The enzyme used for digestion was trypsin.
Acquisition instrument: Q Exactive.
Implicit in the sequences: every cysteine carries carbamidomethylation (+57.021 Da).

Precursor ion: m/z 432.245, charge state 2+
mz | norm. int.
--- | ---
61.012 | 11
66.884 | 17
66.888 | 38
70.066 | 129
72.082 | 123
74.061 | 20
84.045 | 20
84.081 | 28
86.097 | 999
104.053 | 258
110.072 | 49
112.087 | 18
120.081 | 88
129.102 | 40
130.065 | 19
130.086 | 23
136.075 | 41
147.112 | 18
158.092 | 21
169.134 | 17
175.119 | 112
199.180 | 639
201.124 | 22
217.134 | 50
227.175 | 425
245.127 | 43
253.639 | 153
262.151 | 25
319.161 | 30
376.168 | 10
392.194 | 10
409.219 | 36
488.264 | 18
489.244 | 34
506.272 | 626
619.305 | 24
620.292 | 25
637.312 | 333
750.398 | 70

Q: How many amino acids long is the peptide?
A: The peptide is 7 residues long.

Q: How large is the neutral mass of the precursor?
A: It is 862.475 Da, since (m/z − 1.00728) × 2 gives that value.

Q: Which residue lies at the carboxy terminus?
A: R (arginine).

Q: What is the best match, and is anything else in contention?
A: LLMPFSR - near certain, 99%

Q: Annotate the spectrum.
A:
ion	m/z
P immonium	70.07
L/I immonium	86.10
M immonium	104.05
R-NH3 immonium	112.09
F immonium	120.08
y(1)-NH3	158.09
y(1)	175.12
a(2)	199.18
b(2)	227.18
y(2)-NH3	245.13
y(4)++	253.64
y(2)	262.15
y(5)++	319.16
internal MPF	376.17
y(3)-NH3	392.19
y(3)	409.22
y(4)-H2O	488.26
y(4)-NH3	489.24
y(4)	506.27
y(5)-H2O	619.31
y(5)-NH3	620.29
y(5)	637.31
y(6)	750.40

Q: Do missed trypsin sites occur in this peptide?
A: The peptide contains none.

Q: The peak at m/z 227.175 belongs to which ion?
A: The peak at m/z 227.175 is b(2): the first 2 residues (LL), charge 1+.

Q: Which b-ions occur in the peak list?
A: b2.

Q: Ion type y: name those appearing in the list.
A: y1, y2, y3, y4, y5 and y6.